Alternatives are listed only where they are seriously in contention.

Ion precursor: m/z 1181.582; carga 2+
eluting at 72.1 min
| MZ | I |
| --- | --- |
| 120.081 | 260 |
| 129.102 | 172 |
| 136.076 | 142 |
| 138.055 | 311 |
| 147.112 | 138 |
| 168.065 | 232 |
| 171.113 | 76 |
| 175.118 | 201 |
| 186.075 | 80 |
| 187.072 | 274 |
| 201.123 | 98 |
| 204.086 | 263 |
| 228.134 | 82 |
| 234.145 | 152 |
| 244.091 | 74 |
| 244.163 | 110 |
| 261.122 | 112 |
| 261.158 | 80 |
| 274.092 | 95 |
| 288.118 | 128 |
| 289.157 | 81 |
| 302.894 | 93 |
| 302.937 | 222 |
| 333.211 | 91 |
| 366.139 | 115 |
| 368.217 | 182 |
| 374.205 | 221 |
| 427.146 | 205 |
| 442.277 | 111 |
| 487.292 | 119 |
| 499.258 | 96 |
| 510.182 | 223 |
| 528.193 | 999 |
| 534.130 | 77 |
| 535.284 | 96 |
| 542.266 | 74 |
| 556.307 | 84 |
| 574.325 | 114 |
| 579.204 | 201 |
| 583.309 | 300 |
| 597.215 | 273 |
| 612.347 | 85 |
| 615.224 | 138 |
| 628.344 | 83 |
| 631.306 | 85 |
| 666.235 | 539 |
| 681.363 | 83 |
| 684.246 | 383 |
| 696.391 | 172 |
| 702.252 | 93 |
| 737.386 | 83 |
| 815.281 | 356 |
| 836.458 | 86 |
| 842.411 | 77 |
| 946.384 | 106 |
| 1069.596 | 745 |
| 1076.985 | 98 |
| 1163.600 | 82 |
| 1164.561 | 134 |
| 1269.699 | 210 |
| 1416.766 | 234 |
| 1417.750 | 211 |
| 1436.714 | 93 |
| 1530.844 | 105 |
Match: (-17.03)-QEGETSSMIFSIPYIISYVSK [0.99]
Theoretical neutral mass: 2361.1450 Da | Matched intensity: 58% | Backbone bonds with an ion: 12 of 20 | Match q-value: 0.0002 | Protein match: Oxaloacetate tautomerase FAHD1, mitochondrial (FAHD1, Q6P587) | Neutral mass: 2361.149 Da | Residues the ladder does not order: Q1-E4, M8-I9, S11-I12, P13-I15, S17-Y18
Explained peaks: 147.11 y1; 234.15 y2; 333.21 y3; 583.31 y5; 696.39 y6; 1069.60 y9; 1269.70 y11; 1416.77 y12; 427.15 b4; 528.19 b5; 615.22 b6; 702.25 b7; 946.38 b9; 129.10 y1-18; 510.18 b5-18; 597.22 b6-18; 684.25 b7-18; 815.28 b8-18; 187.07 internal EG; 201.12 internal SI; 261.12 internal PY; 261.16 internal IF; 288.12 internal GET; 374.21 internal IPY; 487.29 internal IPYI; 574.33 internal PYIIS; 737.39 internal PYIISY; 120.08 immonium F; 136.08 immonium Y

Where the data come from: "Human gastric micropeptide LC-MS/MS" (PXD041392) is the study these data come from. The material is from Homo sapiens. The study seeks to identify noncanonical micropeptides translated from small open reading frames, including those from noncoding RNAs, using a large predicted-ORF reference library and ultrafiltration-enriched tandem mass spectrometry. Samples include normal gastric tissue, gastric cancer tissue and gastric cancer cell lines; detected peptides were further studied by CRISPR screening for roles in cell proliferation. Digestion was done with trypsin. Mass spectrometer Orbitrap Fusion Lumos, fragmentation HCD.